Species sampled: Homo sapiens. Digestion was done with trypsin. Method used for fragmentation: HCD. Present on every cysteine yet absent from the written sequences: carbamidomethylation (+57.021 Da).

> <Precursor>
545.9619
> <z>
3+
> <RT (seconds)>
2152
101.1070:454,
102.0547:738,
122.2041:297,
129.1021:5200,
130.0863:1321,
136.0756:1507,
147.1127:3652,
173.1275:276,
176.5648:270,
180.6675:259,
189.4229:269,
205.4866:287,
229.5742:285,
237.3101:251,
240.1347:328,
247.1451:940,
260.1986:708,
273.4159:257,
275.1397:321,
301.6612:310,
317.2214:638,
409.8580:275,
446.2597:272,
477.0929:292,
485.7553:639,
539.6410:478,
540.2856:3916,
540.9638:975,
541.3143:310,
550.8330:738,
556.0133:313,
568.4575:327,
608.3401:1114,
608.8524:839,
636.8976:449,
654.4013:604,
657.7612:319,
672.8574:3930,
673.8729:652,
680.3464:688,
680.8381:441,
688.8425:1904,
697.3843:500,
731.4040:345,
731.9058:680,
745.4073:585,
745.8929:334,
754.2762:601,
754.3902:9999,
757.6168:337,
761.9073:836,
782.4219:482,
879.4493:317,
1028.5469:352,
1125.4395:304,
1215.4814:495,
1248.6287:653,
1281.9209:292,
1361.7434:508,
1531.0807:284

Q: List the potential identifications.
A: KYEDAVRNLTEGLK (0.99)

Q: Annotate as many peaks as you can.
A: 147.1127 (y1) | 260.1986 (y2) | 317.2214 (y3) | 446.2597 (y4) | 550.8330 (y10^2+) | 608.3401 (y11^2+) | 672.8574 (y12^2+) | 754.3902 (y13^2+) | 688.8425 (b12^2+) | 129.1021 (y1-H2O) | 130.0863 (y1-NH3) | 275.1397 (b2-NH3) | 101.1070 (a1) | 540.2856 (precursor-NH3^3+) | 102.0547 (immonium E) | 136.0756 (immonium Y)

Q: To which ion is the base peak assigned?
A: The ion y13^2+ gives the peak at m/z 754.3902; it corresponds to the last 13 residues (YEDAVRNLTEGLK), charge 2+.

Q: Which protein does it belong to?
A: Superkiller complex protein 3 (SKIC3, Q6PGP7), residues 287 to 300.

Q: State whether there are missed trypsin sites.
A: 2 missed, following K1 and R7.

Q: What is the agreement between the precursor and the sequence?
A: m/z calculated: 545.9615. Resulting error: +0.7 ppm.